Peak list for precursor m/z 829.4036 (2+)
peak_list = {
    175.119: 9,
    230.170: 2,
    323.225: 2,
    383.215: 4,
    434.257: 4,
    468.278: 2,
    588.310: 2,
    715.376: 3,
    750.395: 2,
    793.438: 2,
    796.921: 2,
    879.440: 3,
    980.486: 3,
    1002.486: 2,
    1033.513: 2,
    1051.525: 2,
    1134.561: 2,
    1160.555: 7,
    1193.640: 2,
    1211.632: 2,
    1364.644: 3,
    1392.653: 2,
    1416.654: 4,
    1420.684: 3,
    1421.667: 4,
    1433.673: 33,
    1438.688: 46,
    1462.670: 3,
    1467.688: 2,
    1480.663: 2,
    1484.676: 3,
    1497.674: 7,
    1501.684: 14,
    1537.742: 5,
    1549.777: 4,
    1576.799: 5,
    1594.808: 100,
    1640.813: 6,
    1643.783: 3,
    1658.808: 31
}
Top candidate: (tmtpro)-EGTGTETAM(ox)IGDR (confidence 90%)
Modified residues: a TMTpro tag on the N-terminus and oxidation on M9 | Precursor error: -1.4 ppm | Bond coverage: 6 of 12 | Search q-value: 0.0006 | Protein: Peptidyl-prolyl cis-trans isomerase FKBP4 (Fkbp4, Q9QVC8) | Position in protein: 40-52 | Species: Rattus norvegicus | Precursor neutral mass: 1656.793 Da | Order taken from the database: G2-T5, M9-D12
Marked peaks: y1 at 175.119 | b1 at 434.257 | y7-CH4SO at 715.376 | b5 at 750.395 | b6 at 879.440 | b7 at 980.486 | y10-CH4SO at 1002.486 | b8-H2O at 1033.513 | b8 at 1051.525 | b9-CH4SO at 1134.561 | y12-CH4SO at 1160.555

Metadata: This one is from Rattus norvegicus. Digestion protease: trypsin. Run on Q Exactive HF.